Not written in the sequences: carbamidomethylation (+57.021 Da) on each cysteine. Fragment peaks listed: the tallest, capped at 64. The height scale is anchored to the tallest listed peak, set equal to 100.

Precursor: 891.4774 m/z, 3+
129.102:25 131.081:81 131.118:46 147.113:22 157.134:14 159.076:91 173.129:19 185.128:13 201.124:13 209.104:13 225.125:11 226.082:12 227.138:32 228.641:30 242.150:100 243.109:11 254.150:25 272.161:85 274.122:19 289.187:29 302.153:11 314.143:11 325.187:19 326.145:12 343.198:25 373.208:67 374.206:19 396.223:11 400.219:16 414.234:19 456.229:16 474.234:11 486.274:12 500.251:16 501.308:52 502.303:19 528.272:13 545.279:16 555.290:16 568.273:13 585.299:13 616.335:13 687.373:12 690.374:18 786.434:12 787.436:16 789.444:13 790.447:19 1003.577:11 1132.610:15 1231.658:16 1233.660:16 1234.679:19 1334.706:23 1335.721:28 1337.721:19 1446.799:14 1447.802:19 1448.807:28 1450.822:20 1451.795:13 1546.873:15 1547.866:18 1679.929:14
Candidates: {"SALQNAASIAAMVLTTETIVADKPEK": "90%"}
PTMs: none
Mass error: +0.1 ppm
Explained intensity: 53%
Precursor neutral mass: 2671.410 Da
Annotation:
129.102 25 y1-H2O+
131.081 81 a2+
131.118 46 unknown
147.113 22 y1+
157.134 14 internal AL-CO
159.076 91 b2+
173.129 19 internal SI-CO
185.128 13 internal AL
201.124 13 internal SI
209.104 13 unknown
225.125 11 unknown
226.082 12 unknown
227.138 32 unknown
228.641 30 unknown
242.150 100 y4-H2O++
243.109 11 internal QN
254.150 25 b3-H2O+
272.161 85 b3+
274.122 19 internal AAM
289.187 29 unknown
302.153 11 internal AMV
314.143 11 internal QNA
325.187 19 unknown
326.145 12 unknown
343.198 25 internal AASI
373.208 67 y3+
374.206 19 unknown
396.223 11 unknown
400.219 16 b4+
414.234 19 internal VADK
456.229 16 unknown
474.234 11 unknown
486.274 12 unknown
500.251 16 unknown
501.308 52 y4+
502.303 19 unknown
528.272 13 unknown
545.279 16 unknown
555.290 16 unknown
568.273 13 b6-NH3+
585.299 13 b6+
616.335 13 y5+
687.373 12 y6+
690.374 18 unknown
786.434 12 y7+
787.436 16 unknown
789.444 13 unknown
790.447 19 unknown
1003.577 11 unknown
1132.610 15 unknown
1231.658 16 unknown
1233.660 16 unknown
1234.679 19 unknown
1334.706 23 unknown
1335.721 28 unknown
1337.721 19 unknown
1446.799 14 unknown
1447.802 19 unknown
1448.807 28 unknown
1450.822 20 unknown
1451.795 13 unknown
1546.873 15 unknown
1547.866 18 unknown
1679.929 14 unknown

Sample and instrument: Peptides were generated by digestion with trypsin. Mass spectrometer: Q Exactive HF. Fragmentation method: HCD.